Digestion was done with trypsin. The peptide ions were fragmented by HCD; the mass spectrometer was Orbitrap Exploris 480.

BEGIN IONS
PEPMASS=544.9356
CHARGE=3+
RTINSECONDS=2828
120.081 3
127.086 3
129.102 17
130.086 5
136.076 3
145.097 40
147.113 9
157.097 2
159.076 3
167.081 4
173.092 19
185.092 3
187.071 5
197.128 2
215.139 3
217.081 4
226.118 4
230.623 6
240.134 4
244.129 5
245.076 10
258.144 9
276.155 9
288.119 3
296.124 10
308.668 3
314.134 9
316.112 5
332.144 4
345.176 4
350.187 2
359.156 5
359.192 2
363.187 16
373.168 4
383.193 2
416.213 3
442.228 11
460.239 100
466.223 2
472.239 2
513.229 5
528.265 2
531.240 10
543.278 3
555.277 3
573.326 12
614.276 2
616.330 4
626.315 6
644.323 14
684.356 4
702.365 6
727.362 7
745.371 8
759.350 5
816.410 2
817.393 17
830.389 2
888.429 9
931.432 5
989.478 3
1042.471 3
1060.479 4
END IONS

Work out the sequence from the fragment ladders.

Precursor neutral mass is 1631.785 Da (m/z 544.9356, charge state 3+).

We read the y series from the C-terminus, starting from water plus a proton (19.018):
y1 147.113: +128.095 = K
y2 276.155: +129.042 = E
y3 363.187: +87.032 = S
y4 460.239: +97.052 = P
y5 573.326: +113.087 = L/I
y6 702.365: +129.039 = E
y7 817.393: +115.028 = D
y8 888.429: +71.036 = A
y9 989.478: +101.049 = T
From the end of the y ladder to the whole peptide (MH+): 643.31 = an unassigned stretch

b ions, from the N-terminus, starting at a proton (1.007):
b2 173.092: +172.085 = a gap that could be A + T
b3 288.119: +115.027 = D
b4 416.213: +128.094 = K
b5 531.240: +115.027 = D
b6 644.323: +113.083 = L/I
b7 745.371: +101.048 = T
b8 816.410: +71.039 = A
b9 931.432: +115.022 = D
b10 1060.479: +129.047 = E

Sequence with mass gaps: <gap 172.085>DKDLTADELPSEK. Any L could be I.

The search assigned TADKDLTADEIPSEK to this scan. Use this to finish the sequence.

TA weighs 172.085, for the gap of 172.085.
Total: 1631.789 Da calculated, 1631.785 Da from the precursor.

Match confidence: confident, 99%
Peak labels: 129.102 [y1-H2O], 130.086 [y1-NH3], 145.097 [a2], 147.113 [y1], 157.097 [PS-CO internal], 159.076 [AD-CO internal], 167.081 [PS-H2O internal], 173.092 [b2], 185.092 [PS internal], 187.071 [AD internal], 197.128 [LT-H2O internal], 215.139 [LT internal], 217.081 [SE internal], 230.623 [y4 2+], 244.129 [DK internal], 245.076 [DE internal], 258.144 [y2-H2O], 276.155 [y2], 288.119 [b3], 296.124 [PSE-H2O internal], 314.134 [PSE internal], 316.112 [ADE internal], 345.176 [y3-H2O], 359.156 [DKD internal], 363.187 [y3], 416.213 [b4], 442.228 [y4-H2O], 460.239 [y4], 466.223 [b9 2+], 472.239 [DKDL internal], 513.229 [b5-H2O], 531.240 [b5], 573.326 [y5], 616.330 [a6], 626.315 [b6-H2O], 644.323 [b6], 684.356 [y6-H2O], 702.365 [y6], 727.362 [b7-H2O], 745.371 [b7], 816.410 [b8], 817.393 [y7], 888.429 [y8], 931.432 [b9], 989.478 [y9], 1042.471 [b10-H2O], 1060.479 [b10]